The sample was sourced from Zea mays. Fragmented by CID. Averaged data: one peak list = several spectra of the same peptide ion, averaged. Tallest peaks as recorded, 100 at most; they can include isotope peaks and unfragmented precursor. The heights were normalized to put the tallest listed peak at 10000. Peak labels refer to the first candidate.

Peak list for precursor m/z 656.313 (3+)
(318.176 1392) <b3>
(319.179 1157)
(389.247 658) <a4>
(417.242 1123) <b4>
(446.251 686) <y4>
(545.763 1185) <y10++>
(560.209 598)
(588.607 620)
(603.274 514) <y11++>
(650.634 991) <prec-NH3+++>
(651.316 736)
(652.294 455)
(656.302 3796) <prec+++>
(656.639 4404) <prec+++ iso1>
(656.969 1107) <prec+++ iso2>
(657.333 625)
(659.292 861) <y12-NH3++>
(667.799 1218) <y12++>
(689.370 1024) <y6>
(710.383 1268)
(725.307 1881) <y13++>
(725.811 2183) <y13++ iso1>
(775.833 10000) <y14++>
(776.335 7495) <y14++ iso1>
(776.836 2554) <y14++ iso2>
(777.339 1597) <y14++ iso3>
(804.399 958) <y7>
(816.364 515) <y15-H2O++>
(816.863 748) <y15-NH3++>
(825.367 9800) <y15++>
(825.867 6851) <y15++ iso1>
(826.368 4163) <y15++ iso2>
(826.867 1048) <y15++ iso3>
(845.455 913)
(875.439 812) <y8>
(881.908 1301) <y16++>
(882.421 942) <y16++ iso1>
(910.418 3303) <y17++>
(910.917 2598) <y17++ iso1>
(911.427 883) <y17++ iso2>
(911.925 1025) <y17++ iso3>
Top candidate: FGIVTDEDSQADKDVAEK
Confidence: very high
Calculated monoisotopic mass: 1965.9167 Da | Intensity explained: 93% | Bonds covered: 12 of 17